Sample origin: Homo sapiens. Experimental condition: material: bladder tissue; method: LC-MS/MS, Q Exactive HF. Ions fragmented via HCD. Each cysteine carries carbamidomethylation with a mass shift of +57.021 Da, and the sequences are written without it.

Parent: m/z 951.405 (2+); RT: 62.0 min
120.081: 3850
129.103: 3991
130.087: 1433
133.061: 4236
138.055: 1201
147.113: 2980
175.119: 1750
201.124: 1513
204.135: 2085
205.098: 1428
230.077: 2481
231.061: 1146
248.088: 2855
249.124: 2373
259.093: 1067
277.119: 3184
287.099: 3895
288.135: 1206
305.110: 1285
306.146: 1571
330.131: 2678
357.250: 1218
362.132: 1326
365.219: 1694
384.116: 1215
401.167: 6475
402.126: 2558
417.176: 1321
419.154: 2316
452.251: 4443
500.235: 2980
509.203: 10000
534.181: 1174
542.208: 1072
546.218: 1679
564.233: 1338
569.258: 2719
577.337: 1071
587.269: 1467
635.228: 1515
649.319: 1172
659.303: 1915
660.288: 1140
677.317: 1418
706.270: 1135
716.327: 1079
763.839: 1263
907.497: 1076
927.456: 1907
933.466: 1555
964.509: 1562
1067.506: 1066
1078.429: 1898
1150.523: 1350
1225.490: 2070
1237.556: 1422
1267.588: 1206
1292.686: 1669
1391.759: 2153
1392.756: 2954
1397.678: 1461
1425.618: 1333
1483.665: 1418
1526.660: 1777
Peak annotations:
y1 133.061
y3-H2O 287.099
imm F 120.081
y2 248.088
y5-NH3 402.126
y2-H2O 230.077
y5 419.154
y12 1225.490
b6-H2O 659.303
y11 1078.429
b5-H2O 546.218
b3 306.146
y7 635.228
b2 205.098
b6 677.317
b13 1483.665
b5 564.233
y4 362.132
b4-H2O 417.176
y3 305.110
b3-H2O 288.135
b11 1267.588
y6 534.181
a6 649.319
y2-NH3 231.061
y8 706.270
b9 1067.506
Candidate: FGTEELFKDEATDGGGDN, 0.99
Molecular formula: C80H116N20O34
Monoisotopic mass: 1900.7963 Da
Explained intensity: 38%
Protein match: Chromodomain-helicase-DNA-binding protein 4 (CHD4, Q14839)
Species: Homo sapiens
Stretches of unproven order: F1-G2, K8-D9